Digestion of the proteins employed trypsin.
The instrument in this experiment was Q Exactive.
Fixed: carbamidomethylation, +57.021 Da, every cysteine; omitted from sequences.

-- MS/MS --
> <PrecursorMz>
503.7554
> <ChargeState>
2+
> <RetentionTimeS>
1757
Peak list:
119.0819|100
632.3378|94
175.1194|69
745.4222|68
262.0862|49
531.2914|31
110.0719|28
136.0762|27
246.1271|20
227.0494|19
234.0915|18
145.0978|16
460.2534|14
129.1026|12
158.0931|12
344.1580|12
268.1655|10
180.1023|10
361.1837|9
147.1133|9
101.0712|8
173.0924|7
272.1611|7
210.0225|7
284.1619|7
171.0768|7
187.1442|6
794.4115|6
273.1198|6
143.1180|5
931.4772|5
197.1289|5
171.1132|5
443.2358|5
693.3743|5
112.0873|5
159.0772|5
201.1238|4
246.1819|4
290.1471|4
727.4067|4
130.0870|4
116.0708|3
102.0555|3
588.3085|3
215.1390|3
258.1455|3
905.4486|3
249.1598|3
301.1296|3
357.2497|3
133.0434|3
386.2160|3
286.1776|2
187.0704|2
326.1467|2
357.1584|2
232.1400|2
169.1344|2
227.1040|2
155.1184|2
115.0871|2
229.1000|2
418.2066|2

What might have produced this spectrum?
TCITAVADR
Certainty: confident, 99%

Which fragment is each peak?
632.34: y6
175.12: y1
745.42: y7
262.09: b2
531.29: y5
234.09: a2
145.10: internal-TA-CO
460.25: y4
158.09: y1-NH3
344.16: y3-NH3
268.17: internal-ITA-H2O
361.18: y3
173.09: internal-TA
272.16: internal-TAV
187.14: internal-IT-CO
273.12: y2-NH3
143.12: internal-AV-CO
197.13: internal-IT-H2O
171.11: internal-AV
112.09: imm(R-NH3)
159.08: internal-AD-CO
290.15: y2
727.41: y7-H2O
215.14: internal-IT
905.45: y8
133.04: imm(C(cam))
286.18: internal-ITA
187.07: internal-AD
357.16: b3-H2O

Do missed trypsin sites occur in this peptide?
None present.

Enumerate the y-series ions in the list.
y1, y2, y3, y4, y5, y6, y7 and y8.

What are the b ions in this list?
b2.

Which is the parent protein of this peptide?
ATP-grasp domain protein (TPHV1_70076, A0A0B7GXG9, Treponema phagedenis), residues 210 to 218; it is shared, with other genes numbering 1.